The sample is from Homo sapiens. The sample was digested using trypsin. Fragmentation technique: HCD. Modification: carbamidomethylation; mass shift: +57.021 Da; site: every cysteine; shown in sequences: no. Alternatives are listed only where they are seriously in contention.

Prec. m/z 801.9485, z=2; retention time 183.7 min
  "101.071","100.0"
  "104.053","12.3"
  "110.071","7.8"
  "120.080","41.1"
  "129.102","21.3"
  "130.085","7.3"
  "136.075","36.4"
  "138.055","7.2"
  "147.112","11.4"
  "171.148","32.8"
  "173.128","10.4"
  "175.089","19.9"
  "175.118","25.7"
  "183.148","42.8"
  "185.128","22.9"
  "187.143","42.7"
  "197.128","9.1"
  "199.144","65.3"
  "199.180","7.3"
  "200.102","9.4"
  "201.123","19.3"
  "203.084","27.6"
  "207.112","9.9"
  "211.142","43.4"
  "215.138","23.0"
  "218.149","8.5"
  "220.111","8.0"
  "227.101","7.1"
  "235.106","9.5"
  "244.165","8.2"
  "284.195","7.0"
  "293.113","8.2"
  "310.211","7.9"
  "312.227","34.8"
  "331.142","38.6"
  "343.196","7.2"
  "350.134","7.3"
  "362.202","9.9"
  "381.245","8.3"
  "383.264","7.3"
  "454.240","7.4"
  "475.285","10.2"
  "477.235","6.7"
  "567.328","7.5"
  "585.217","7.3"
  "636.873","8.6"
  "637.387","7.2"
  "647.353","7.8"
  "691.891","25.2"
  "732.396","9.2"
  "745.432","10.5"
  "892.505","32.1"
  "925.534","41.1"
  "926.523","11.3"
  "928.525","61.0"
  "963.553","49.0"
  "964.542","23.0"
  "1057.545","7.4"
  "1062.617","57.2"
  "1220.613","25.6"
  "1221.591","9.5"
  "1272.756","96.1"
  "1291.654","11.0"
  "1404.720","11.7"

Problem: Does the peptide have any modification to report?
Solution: Modifications to report: none.

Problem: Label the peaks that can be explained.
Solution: 147.112 (y1 +K), 218.149 (y2 +A), 745.432 (y7), 892.505 (y8 +F), 963.553 (y9 +A), 1062.617 (y10 +V), 1272.756 (y12 +PI), 636.873 (y12++), 203.084 (b2 +MA), 331.142 (b3 +Q), 129.102 (y1-H2O), 130.085 (y1-NH3), 201.123 (y2-NH3), 175.089 (a2), 284.195 (internal-IVA), 310.211 (internal-PIV), 381.245 (internal-PIVA), 101.071 (immonium Q), 104.053 (immonium M), 120.080 (immonium F)

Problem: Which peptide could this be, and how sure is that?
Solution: MAQPIVAFTVVEVAK [0.99]

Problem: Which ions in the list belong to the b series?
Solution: b2 and b3.

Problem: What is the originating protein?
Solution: RNA helicase aquarius (AQR, O60306), residues 510 to 524.

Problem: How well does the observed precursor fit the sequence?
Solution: Calculated m/z 801.9498 implies an error of -1.7 ppm.

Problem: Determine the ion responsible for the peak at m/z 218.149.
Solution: Ion: y2. m/z: 218.149. Corresponds to the last 2 residues (AK), charge 1+.